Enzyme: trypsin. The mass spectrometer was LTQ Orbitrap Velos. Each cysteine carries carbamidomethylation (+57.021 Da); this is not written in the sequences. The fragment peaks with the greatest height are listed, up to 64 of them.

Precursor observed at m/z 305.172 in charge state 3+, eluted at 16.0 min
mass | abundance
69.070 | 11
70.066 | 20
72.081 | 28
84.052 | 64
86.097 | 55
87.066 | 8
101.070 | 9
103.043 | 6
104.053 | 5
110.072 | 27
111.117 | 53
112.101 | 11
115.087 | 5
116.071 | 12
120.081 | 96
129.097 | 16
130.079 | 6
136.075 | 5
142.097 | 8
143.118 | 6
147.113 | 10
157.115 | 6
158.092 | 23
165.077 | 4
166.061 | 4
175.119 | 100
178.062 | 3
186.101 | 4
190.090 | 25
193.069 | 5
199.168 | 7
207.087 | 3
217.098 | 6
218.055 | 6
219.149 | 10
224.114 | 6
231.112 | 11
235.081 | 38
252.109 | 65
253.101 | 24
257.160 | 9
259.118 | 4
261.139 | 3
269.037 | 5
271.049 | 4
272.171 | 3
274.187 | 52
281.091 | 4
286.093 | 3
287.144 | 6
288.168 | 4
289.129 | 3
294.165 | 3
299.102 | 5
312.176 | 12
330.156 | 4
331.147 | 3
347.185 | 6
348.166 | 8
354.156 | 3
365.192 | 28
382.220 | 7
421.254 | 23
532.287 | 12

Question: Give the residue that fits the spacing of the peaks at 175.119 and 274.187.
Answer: Here the gap is 99.068, a match for valine (V) with its residue mass of 99.068.

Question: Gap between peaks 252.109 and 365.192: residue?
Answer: The distance between the peaks is 113.083, which fits the residue mass of leucine or isoleucine (L/I), 113.084.

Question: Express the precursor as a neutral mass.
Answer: Take the m/z, subtract 1.00728, multiply what remains by 3, and you get 912.494 Da.

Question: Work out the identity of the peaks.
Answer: 175.119 y1, 274.187 y2, 421.254 y3, 252.109 b2, 365.192 b3, 158.092 y1-NH3, 257.160 y2-NH3, 532.287 y4-NH3, 235.081 b2-NH3, 347.185 b3-H2O, 348.166 b3-NH3, 224.114 a2, 72.081 imm. V, 86.097 imm. L/I, 101.070 imm. Q, 110.072 imm. H, 120.081 imm. F

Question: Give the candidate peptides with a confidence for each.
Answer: NHLQFVR
Est. probability: 0.99

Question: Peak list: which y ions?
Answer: y1, y2 and y3.

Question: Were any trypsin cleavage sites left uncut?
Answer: Count: 0.